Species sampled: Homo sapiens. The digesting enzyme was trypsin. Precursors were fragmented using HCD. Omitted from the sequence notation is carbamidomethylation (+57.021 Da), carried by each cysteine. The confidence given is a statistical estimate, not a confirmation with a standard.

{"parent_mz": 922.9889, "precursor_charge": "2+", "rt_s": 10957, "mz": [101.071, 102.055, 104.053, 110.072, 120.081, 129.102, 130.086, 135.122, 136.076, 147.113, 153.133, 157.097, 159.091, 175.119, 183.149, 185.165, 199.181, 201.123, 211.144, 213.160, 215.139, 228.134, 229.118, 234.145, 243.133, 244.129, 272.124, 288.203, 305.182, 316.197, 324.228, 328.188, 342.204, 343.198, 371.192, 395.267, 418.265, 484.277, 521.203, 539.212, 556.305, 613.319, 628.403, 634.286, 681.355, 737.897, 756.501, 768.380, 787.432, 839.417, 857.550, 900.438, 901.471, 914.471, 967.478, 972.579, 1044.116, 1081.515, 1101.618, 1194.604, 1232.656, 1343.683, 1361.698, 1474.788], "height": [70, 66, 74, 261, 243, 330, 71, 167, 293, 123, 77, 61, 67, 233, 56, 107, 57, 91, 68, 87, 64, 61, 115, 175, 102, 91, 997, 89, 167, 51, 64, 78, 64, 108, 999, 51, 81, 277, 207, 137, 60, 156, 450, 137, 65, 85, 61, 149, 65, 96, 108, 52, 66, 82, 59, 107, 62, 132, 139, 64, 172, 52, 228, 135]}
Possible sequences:
- [+43.0058]-DIVIEMEDTKPLLASK | 99%
Modified residues: carbamylation on the N-terminus
Chemical formula: C80H137N19O28S
Calculated monoisotopic mass: 1843.9601 Da
Explained intensity: 65%
From protein: Myoferlin (MYOF, Q9NZM1)
Location: 1427-1442
Organism: Homo sapiens
Neutral mass: 1843.963 Da
Order not shown by the fragments: D1-I2, P11-L12
Matched peaks: 147.113 = y1 | 234.145 = y2 | 305.182 = y3 | 418.265 = y4 | 628.403 = y6 | 756.501 = y7 | 857.550 = y8 | 972.579 = y9 | 1101.618 = y10 | 1232.656 = y11 | 1361.698 = y12 | 681.355 = y12++ | 1474.788 = y13 | 737.897 = y13++ | 787.432 = y14++ | 272.124 = b2 | 371.192 = b3 | 484.277 = b4 | 613.319 = b5 | 129.102 = y1-H2O | 130.086 = y1-NH3 | 1343.683 = y12-H2O | 244.129 = a2 | 343.198 = a3 | 914.471 = precursor-NH3++ | 183.149 = internal PL-CO | 185.165 = internal IV-CO | 211.144 = internal PL | 213.160 = internal IV | 215.139 = internal IE-CO | 243.133 = internal IE | 324.228 = internal PLL | 342.204 = internal VIE | 395.267 = internal PLLA | 102.055 = Imm-E | 104.053 = Imm-M